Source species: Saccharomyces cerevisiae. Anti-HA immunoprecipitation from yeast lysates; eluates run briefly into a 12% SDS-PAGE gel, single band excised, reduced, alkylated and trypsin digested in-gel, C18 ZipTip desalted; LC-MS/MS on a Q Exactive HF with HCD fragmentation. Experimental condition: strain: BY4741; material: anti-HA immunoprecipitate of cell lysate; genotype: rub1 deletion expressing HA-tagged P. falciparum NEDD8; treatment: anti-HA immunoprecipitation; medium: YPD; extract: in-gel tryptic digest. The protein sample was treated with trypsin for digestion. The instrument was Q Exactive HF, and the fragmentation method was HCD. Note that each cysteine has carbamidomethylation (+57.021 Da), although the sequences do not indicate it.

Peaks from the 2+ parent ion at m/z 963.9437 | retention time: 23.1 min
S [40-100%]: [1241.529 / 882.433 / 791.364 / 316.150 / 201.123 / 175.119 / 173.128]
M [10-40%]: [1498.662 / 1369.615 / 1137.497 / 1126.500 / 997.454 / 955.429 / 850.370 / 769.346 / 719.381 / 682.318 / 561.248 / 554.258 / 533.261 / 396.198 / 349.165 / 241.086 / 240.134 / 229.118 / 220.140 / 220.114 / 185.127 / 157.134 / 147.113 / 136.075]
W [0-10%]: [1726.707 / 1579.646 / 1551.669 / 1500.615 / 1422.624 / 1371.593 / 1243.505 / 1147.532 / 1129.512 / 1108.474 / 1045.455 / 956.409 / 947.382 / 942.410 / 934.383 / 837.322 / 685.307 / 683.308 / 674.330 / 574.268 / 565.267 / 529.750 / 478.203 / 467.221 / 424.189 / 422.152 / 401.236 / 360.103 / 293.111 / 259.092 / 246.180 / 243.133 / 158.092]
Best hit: SLDLEKDEDISGASYER
Assignment confidence: 99%
Calculated mass: 1925.8854 Da
Share of listed intensity explained: 57%
Bonds covered: 13 of 16
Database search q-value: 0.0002
Source protein: Dolichyl-phosphate-mannose--protein mannosyltransferase 4 (PMT4, P46971)
Protein's organism: Saccharomyces cerevisiae
Observed mass: 1925.873 Da
Fragment assignments:
Y immonium 136.075
y1-NH3 158.092
a2 173.128
y1 175.119
b2 201.123
LD internal 229.118
LE internal 243.133
YE internal 293.111
b3 316.150
DED internal 360.103
y3 467.221
y4 554.258
y6 682.318
y12²⁺ 685.307
y7 769.346
y8 882.433
precursor-NH3²⁺ 955.429
y9 997.454
b9 1045.455
y10-H2O 1108.474
y10 1126.500
y11 1241.529
y12 1369.615
y13 1498.662